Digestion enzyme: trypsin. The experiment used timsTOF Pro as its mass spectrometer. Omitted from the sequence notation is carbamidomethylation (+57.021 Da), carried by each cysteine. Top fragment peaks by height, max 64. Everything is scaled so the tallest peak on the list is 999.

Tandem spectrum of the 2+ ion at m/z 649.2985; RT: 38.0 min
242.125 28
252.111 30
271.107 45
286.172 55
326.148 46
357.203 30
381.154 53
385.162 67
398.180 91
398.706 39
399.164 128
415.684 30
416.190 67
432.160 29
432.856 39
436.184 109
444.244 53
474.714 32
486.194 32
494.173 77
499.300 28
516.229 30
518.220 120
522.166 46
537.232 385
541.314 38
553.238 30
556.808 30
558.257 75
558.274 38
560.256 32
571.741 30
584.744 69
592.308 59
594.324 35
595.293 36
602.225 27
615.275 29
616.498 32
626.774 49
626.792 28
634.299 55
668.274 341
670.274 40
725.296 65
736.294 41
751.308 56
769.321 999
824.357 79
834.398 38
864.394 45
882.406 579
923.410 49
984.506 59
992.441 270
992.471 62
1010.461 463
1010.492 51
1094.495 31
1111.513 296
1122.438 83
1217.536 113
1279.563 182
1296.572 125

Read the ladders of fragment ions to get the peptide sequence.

Precursor m/z 649.2985 at 2+ works out to 1296.582 Da neutral mass.

y series, read from the C-terminus, starting from water plus a proton (19.018):
y? 436.184: +417.166 = an unresolved gap
y? 537.232: +101.048 = T
y? 668.274: +131.042 = M
y? 769.321: +101.047 = T
y? 882.406: +113.085 = L/I
y? 1010.461: +128.055 = Q
y? 1111.513: +101.052 = T
Gap from the last y ion to MH+: 186.08 = W

Putting the steps together: WTQLTMT[417.166]. This is not a full sequence. Each L may be isoleucine.

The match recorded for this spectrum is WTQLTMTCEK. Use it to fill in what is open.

The gap of 417.166 is C[Carbamidomethyl]EK, calculated 417.168.
Whole peptide: calculated 1296.584 Da, measured 1296.582.

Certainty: secure, 99%
Fragment assignments: 385.162: y6 2+, 398.180: b3-H2O, 399.164: b3-NH3, 416.190: b3, 436.184: y3, 444.244: internal TQLT, 494.173: internal TMTC, 522.166: internal MTCE, 537.232: y4, 668.274: y5, 751.308: y6-H2O, 769.321: y6, 864.394: y7-H2O, 882.406: y7, 992.441: y8-H2O, 1010.461: y8, 1094.495: y9-NH3, 1111.513: y9